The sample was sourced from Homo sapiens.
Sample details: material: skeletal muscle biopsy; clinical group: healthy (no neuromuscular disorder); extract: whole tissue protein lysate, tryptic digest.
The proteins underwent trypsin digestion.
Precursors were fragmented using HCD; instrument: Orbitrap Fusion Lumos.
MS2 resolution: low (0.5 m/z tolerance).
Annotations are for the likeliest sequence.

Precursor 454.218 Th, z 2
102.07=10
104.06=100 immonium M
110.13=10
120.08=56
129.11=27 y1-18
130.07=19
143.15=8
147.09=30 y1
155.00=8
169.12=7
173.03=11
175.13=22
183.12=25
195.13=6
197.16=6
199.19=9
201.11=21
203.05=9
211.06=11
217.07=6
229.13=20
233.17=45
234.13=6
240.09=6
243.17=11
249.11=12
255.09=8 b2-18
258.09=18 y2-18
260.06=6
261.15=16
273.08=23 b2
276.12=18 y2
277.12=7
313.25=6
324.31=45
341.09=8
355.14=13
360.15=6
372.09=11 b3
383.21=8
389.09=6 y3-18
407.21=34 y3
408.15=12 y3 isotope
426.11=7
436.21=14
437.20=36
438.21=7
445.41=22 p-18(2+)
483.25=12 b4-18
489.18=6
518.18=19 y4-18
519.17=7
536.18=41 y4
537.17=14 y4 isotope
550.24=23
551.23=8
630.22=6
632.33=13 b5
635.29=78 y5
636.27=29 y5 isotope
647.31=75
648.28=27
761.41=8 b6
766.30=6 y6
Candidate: [Formyl]-LMVEMEK
ID confidence: 0.85
Also possible: another sequence or form (prob. 0.15)
Modifications: formylation on the N-terminus; Formula: C38H66N8O13S2; Intensity explained: 44%; Bond coverage: 6 of 6; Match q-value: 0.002; From protein: Creatine kinase M-type (CKM, P06732); Protein positions: 359-365; Protein's organism: Homo sapiens